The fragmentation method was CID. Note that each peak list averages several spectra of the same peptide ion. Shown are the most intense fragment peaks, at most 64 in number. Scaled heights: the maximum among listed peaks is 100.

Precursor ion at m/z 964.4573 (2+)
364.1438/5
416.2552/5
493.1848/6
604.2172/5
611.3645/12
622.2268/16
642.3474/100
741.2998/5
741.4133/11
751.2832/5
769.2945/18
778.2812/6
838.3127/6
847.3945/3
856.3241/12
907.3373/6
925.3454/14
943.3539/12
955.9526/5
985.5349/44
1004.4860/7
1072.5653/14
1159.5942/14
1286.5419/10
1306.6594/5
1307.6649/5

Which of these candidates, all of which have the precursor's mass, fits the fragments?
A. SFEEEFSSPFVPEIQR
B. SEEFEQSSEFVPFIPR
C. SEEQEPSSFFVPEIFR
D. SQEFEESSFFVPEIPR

The answer is A. Matched b and y ion counts: 15 for A, 3 for B, 0 for C and 2 for D.

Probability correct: 0.99
Assignments:
| m/z | ion |
|---|---|
| 642.35 | y5 |
| 985.53 | y8 |
| 769.29 | b6 |
| 622.23 | b5 |
| 925.35 | b8-H2O |
| 1072.57 | y9 |
| 1159.59 | y10 |
| 943.35 | b8 |
| 856.32 | b7 |
| 741.41 | y6 |
| 1286.54 | b11 |
| 493.18 | b4 |
| 838.31 | b7-H2O |
| 604.22 | b5-H2O |
| 741.30 | a6 |
| 751.28 | b6-H2O |
| 1307.66 | y11 isotope |
| 1306.66 | y11 |
| 416.26 | y3 |
| 364.14 | b3 |
| 847.39 | y14++ |